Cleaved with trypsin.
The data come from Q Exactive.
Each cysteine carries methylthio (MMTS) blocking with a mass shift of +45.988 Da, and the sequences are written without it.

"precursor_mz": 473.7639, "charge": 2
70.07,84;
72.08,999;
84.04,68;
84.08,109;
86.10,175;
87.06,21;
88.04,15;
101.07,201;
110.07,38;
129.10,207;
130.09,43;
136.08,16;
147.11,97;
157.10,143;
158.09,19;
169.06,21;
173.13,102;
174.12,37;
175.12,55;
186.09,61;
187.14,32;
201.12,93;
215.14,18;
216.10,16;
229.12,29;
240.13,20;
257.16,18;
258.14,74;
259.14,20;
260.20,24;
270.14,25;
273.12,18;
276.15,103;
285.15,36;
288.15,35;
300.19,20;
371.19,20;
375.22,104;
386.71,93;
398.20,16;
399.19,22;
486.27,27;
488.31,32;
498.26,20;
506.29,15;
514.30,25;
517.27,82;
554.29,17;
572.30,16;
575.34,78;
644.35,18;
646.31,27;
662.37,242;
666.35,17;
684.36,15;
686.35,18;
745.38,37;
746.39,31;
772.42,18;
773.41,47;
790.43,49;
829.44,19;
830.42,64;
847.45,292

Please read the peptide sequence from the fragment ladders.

In neutral form, the 2+ precursor at m/z 473.7639 has a mass of 945.513 Da.

In the y series, reading runs from the C-terminus and begins at water plus a proton (19.018):
y1 147.11: +128.09 = K
y2 276.15: +129.04 = E
y3 375.22: +99.07 = V
y4 488.31: +113.09 = L/I
y5 575.34: +87.03 = S
y6 662.37: +87.03 = S
y7 790.43: +128.06 = Q
y8 847.45: +57.02 = G
From the final y ion to the whole peptide (MH+): 99.07 = V

Starting from a proton (1.007), the b series reads from the N-terminus:
b? 157.10: +156.09 = a gap that may be R, or G + V (this step gives no order)
b? 285.15: +128.05 = Q
b? 572.30: +287.15 = a gap that may be M + R (this step gives no order)
Step from the final b ion to the whole peptide (MH+ - H2O): 356.21 = residues left unassigned

The sequence assigned to this spectrum is VGQSSLVEK, and its computed mass is 945.513 Da. Note that the steps do not separate L from I.

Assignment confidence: confident
Fragment annotation: 147.11 -> y1 +K | 276.15 -> y2 +E | 375.22 -> y3 +V | 488.31 -> y4 +L | 575.34 -> y5 +S | 662.37 -> y6 +S | 790.43 -> y7 +Q | 847.45 -> y8 +G | 157.10 -> b2 +VG | 285.15 -> b3 +Q | 572.30 -> b6 +SSL | 130.09 -> y1-NH3 | 258.14 -> y2-H2O | 772.42 -> y7-H2O | 773.41 -> y7-NH3 | 386.71 -> y7-H2O^2 | 829.44 -> y8-H2O | 830.42 -> y8-NH3 | 554.29 -> b6-H2O | 129.10 -> a2 | 257.16 -> a3 | 158.09 -> GQ-CO internal | 173.13 -> SL-CO internal | 186.09 -> GQ internal | 201.12 -> SL internal | 216.10 -> QS internal | 229.12 -> VE internal | 270.14 -> SSL-H2O internal | 273.12 -> GQS internal | 288.15 -> SSL internal | 300.19 -> SLV internal | 72.08 -> immonium V | 84.04 -> immonium E-H2O | 84.08 -> immonium K-NH3 | 86.10 -> immonium L/I | 101.07 -> immonium Q